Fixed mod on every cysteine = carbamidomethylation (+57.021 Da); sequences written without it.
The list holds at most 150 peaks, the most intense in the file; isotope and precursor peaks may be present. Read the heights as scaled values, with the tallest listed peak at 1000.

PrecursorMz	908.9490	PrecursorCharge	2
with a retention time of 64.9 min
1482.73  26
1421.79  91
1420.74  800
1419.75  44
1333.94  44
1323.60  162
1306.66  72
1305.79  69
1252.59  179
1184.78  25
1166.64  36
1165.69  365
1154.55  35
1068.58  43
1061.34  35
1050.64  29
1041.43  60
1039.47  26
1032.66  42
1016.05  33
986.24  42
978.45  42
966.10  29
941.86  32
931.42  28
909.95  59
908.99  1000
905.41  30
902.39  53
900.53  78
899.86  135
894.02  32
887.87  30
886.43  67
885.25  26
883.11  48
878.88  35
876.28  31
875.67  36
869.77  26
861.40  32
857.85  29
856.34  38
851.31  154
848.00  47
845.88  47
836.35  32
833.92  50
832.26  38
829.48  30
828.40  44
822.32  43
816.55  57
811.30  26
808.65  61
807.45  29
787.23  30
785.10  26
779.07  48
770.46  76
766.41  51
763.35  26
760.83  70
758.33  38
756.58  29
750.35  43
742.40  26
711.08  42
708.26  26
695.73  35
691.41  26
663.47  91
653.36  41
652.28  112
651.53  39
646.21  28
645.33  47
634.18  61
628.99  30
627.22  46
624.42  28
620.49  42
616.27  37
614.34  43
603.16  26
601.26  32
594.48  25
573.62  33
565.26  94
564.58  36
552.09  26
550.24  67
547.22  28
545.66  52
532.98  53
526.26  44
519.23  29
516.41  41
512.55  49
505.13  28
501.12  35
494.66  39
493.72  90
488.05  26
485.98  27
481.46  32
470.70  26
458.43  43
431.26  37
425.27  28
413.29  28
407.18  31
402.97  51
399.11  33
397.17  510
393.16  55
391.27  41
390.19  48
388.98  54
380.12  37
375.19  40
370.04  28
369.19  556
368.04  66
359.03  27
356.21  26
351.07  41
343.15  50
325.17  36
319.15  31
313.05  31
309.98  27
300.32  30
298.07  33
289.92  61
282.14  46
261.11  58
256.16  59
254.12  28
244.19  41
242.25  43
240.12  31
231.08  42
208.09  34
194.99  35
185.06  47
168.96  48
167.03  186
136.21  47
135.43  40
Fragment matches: 550.24: y4, 663.47: y5 +I, 905.41: y7 +EI, 1068.58: y8 +Y, 1165.69: y9 +P, 1252.59: y10 +S, 1323.60: y11 +A, 1420.74: y12 +P, 851.31: y15 2+ +SGH, 397.17: b4, 565.26: b6 +PA, 652.28: b7 +S, 1041.43: b10 +PYE, 1154.55: b11 +I, 1050.64: y8-H2O, 1305.79: y11-H2O, 1306.66: y11-NH3, 770.46: y13-H2O 2+, 185.06: b2-H2O, 547.22: b6-H2O, 369.19: a4, 899.86: precursor-H2O 2+, 136.21: Y immonium, 653.36: b7 isotope, 1166.64: y9 isotope, 1421.79: y12 isotope
Ranked matches:
* DSGHPASPYEIIFLRD (very strong)
PTMs: none
Formula: C82H121N21O26
Calculated mass: 1815.8792 Da
Share of listed intensity explained: 40%
Bonds covered: 10 of 15
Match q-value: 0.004
Termini: one end was not made by the enzyme
Residues whose order the peaks leave open: S2-H4, F13-D16

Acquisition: The sample under study is from Sus scrofa domesticus. The sample: strain: Duroc; material: seminal plasma extracellular vesicles; method: nano-LC C18, Orbitrap Fusion Lumos, positive mode, data-dependent acquisition. The enzyme used for digestion was trypsin. Tandem mass spectra were obtained by HCD. Fragment masses are of low resolution, good to about 0.5 m/z.